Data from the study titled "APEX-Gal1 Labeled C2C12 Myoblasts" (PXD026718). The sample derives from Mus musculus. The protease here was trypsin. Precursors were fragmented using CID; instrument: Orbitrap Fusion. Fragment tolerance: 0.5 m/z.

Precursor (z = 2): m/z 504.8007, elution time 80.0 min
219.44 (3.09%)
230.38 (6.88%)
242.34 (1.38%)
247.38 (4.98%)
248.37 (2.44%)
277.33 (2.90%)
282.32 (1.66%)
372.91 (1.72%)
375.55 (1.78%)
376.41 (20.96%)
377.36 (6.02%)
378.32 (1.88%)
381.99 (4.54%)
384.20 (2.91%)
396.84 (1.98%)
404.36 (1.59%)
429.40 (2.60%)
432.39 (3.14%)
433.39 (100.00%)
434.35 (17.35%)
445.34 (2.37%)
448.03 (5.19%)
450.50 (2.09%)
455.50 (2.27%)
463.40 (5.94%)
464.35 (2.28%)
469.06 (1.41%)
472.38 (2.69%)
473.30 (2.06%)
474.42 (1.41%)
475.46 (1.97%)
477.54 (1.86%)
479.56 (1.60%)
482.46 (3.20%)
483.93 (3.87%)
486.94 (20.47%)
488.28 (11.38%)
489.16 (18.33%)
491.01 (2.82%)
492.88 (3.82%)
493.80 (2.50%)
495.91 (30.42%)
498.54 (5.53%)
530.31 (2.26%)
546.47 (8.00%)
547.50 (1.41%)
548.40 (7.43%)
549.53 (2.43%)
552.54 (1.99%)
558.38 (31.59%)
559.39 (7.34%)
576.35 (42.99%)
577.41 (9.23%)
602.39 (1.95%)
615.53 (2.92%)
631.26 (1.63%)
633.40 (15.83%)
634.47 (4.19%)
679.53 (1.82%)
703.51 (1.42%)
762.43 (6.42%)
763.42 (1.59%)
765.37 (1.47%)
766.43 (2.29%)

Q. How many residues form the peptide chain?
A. Peptide length = 7 residues.

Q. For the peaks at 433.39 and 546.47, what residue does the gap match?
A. That is a gap of 113.08, so it matches leucine or isoleucine (L/I) (residue mass 113.08).

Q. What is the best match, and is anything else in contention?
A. VFESIGK(tmt)
Confidence: 0.98

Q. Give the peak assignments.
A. {"433.39": "y2", "546.47": "y3", "762.43": "y5", "247.38": "b2", "463.40": "b4", "576.35": "b5", "445.34": "b4-H2O", "558.38": "b5-H2O", "376.41": "y1 or b3", "633.40": "y4 or b6", "495.91": "prec-H2O(2+)", "434.35": "y2 isotope", "464.35": "b4 isotope", "547.50": "y3 isotope", "559.39": "b5-H2O isotope", "577.41": "b5 isotope", "763.42": "y5 isotope"}